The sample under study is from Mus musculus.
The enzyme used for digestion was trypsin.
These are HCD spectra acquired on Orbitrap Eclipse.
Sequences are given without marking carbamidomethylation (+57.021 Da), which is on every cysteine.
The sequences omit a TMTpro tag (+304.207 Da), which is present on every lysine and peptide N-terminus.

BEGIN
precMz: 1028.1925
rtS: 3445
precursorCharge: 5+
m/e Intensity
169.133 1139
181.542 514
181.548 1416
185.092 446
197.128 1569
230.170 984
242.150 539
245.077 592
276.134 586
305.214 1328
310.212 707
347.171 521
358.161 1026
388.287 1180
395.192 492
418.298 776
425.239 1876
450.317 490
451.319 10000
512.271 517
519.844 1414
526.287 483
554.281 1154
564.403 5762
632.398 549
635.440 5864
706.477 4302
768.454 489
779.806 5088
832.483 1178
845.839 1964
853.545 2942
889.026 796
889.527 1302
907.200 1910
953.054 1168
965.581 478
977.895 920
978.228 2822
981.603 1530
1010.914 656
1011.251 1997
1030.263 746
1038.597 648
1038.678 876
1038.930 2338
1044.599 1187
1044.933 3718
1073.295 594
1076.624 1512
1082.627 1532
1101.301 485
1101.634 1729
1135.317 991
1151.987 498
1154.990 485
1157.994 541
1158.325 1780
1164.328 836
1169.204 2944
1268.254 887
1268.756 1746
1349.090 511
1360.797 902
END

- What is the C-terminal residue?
  Lysine (K).

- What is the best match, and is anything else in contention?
  1) ITSKPQGTNQIQKPTPSPDVTIGTSPVLDEIQFAALK [99%]

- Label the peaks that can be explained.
  451.319 y1
635.440 y3
564.403 y2
779.806 b13^3
706.477 y4
1044.933 b21^3 M+1
1169.204 b13^2
853.545 y5
978.228 b19^3 M+1
1011.251 b20^3 M+1
845.839 b15^3
907.200 b17^3
425.239 int PVLD
1268.756 b15^2 M+1
1101.634 b23^3 M+1
197.128 int PV
981.603 y6
519.844 b4^2
305.214 tag ion
889.527 b11^2 M+1
1044.599 b21^3
832.483 b10^2
953.054 b12^2
554.281 int PVLDE
169.133 int PV-CO
358.161 int LDE
977.895 b19^3
1268.254 b15^2
1038.678 b4
889.026 b11^2
418.298 b1
310.212 int PVL
1010.914 b20^3
245.077 int DE
276.134 int QF
632.398 b6^2
242.150 int QI
347.171 int QFA
768.454 b9^2
1101.301 b23^3
526.287 int PDVTI
185.092 int PS